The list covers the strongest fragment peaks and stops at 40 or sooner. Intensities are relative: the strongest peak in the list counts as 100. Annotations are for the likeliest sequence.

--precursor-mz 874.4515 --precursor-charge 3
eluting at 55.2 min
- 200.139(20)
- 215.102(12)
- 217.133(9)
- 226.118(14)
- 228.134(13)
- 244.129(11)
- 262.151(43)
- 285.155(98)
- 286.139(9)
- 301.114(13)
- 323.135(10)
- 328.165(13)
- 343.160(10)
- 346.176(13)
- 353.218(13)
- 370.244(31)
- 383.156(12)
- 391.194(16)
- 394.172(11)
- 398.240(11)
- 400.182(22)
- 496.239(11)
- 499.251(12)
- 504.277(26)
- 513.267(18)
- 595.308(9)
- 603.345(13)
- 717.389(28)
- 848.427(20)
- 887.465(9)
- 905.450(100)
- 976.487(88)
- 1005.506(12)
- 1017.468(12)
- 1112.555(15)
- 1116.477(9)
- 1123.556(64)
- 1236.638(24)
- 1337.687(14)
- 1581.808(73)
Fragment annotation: 200.139 -> NI-CO internal, 215.102 -> DV internal, 228.134 -> NI internal, 244.129 -> y4-NH3^2, 262.151 -> y2, 285.155 -> b3, 286.139 -> DVA internal, 301.114 -> AND internal, 328.165 -> PFT-H2O internal, 343.160 -> NID internal, 346.176 -> PFT internal, 370.244 -> a4, 391.194 -> y3, 398.240 -> b4, 400.182 -> GNID internal, 496.239 -> b5-NH3, 504.277 -> y4, 513.267 -> b5, 595.308 -> b6-NH3, 603.345 -> y5, 717.389 -> y6, 848.427 -> y7, 887.465 -> b17^2, 905.450 -> y8, 976.487 -> y9, 1005.506 -> y18^2, 1112.555 -> y20^2, 1123.556 -> y10, 1236.638 -> y11, 1337.687 -> y12, 1581.808 -> y14
Call: IGNIDVANDKPFTLFAGMNVLESR (0.99)
Elemental formula: C116H185N31O36S
Intensity explained: 89%
Cleavages seen: 16 of 23
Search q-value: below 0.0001
Order taken from the database: I1-N3, A7-K10, P11-F12, S23-R24

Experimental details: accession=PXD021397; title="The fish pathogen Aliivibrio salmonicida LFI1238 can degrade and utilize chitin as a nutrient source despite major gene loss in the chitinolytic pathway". Species: Aliivibrio salmonicida LFI1238. The study tests whether the fish pathogen Aliivibrio salmonicida LFI1238 can degrade and use chitin despite gene decay in its chitinolytic pathway. Proteomics was done on cultures grown on beta-chitin as the sole carbon source, split into supernatant, cell pellet and substrate-bound fractions, to detect the chitinase and lytic polysaccharide monooxygenases. Experimental condition: strain: LFI1238; medium: minimal medium with 1% beta-chitin as sole carbon source; time: mid-exponential phase. Enzymatic digestion was performed using trypsin. Precursors were fragmented using HCD; instrument: Q Exactive.